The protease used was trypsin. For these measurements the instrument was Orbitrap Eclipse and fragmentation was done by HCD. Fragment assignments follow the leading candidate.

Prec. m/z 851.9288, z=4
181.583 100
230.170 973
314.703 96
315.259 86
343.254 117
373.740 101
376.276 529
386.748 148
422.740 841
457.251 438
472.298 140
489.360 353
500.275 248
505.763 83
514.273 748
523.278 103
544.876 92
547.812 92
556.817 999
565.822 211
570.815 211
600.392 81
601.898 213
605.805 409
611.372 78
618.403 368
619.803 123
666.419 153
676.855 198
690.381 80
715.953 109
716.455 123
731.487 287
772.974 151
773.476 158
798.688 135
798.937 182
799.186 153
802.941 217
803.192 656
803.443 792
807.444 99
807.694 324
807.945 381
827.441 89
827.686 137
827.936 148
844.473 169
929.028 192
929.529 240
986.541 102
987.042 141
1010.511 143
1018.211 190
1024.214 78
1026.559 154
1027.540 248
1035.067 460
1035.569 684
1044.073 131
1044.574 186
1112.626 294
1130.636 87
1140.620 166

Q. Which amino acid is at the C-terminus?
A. Residue: lysine (K).

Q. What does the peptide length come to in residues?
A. A total of 22 residues.

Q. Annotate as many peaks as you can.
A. 376.28 y1 +K(tmt); 489.36 y2 +I; 618.40 y3 +E; 731.49 y4 +I; 544.88 y5++ +K(tmt); 601.90 y6++ +N; 666.42 y7++ +E; 715.95 y8++ +V; 772.97 y9++ +N; 343.25 b1 +(tmt)-I; 472.30 b2 +E; 314.70 b3++ +R; 844.47 b5 +TD; 422.74 b5++; 619.80 b8++ +S(ph)NI; 600.39 y3-H2O; 929.03 y12-H3PO4++; 986.54 y13-H3PO4++; 1035.07 y14-H3PO4++; 611.37 b3-NH3; 457.25 b6-H3PO4++; 1027.54 b7-H3PO4; 514.27 b7-H3PO4++; 570.82 b8-H3PO4++; 676.86 b10-H3PO4++; 315.26 a1; 827.44 precursor-H3PO4++++; 230.17 tag ion; 716.46 y8++ M+1; 773.48 y9++ M+1; 827.69 precursor-H3PO4++++ M+1; 827.94 precursor-H3PO4++++ M+2; 929.53 y12-H3PO4++ M+1; 987.04 y13-H3PO4++ M+1; 1035.57 y14-H3PO4++ M+1

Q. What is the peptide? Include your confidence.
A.
- (tmt)-IERTDS(ph)NIPDS(ph)NENVENK(tmt)IEIK(tmt) 99%

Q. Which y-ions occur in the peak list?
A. y1, y2, y3, y4, y5, y6, y7, y8 and y9.

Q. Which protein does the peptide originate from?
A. Uncharacterized protein (PF3D7_1013200, Q8IJR3), residues 77 to 98.

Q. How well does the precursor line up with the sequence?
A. The deviation from the calculated m/z of 851.9293 is -0.6 ppm.

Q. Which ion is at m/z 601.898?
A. The signal at m/z 601.898 corresponds to y6++, namely the last 6 residues (NKIEIK), charge 2+.